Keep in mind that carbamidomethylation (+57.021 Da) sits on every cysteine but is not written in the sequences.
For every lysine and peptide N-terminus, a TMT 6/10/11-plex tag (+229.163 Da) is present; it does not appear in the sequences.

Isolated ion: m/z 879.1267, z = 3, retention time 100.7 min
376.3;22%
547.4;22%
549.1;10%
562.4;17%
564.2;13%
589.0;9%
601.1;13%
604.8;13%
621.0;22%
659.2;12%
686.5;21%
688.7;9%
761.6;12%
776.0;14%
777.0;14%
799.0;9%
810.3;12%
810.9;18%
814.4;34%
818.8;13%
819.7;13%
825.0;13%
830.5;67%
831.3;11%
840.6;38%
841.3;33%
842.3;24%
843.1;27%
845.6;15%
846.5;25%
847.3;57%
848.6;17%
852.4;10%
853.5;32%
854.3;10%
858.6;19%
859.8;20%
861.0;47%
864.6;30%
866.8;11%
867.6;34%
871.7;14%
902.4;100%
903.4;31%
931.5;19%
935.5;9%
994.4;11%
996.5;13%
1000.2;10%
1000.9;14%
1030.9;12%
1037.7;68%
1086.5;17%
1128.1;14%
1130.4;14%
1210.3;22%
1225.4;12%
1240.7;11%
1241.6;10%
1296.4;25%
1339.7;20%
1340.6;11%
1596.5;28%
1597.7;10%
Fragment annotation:
mz,ion
549.1,y(11)^2
562.4,y(5)
659.2,y(6)-H2O
686.5,b(4)
761.6,b(12)-H2O^2
799.0,b(13)^2
814.4,b(5)
818.8,y(16)^2
853.5,b(6)-H2O
858.6,b(14)-H2O^2
867.6,b(14)^2
902.4,y(9)
903.4,y(9) isotope
935.5,b(16)-H2O^2
1037.7,b(18)^2
1128.1,b(20)-H2O^2
1225.4,y(12)
1240.7,b(9)
1241.6,b(9) isotope
1296.4,y(13)
1339.7,b(10)
1340.6,b(10) isotope
Top hit: LTLEQGQQLVAEGHPGAN(deam)QASTR
Match confidence: 95%
Alternative assignments: none close
PTMs: deamidation on N18; Formula: C108[13C]4H184N33[15N]O39; Calculated monoisotopic mass: 2634.3564 Da; Precursor mass error: +0.7 ppm; Cleavages seen: 10 of 22; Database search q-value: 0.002; Species: Mus musculus; Residues whose order the peaks leave open: L1-E4, G6-Q7, Q8-L9, P15-N18, Q19-R23

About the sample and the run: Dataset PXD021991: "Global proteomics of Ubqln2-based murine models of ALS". The study's record names Homo sapiens and Mus musculus. Sample details: material: hippocampus; tmt channels: Ubqln2 knockout and wild type littermates mixed; method: TMT10-plex SPS-MS3, Orbitrap Fusion; fraction: 3. The peptides come from proteins digested with trypsin. Ions fragmented via CID. The fragment scans are low resolution (about ±0.5 m/z).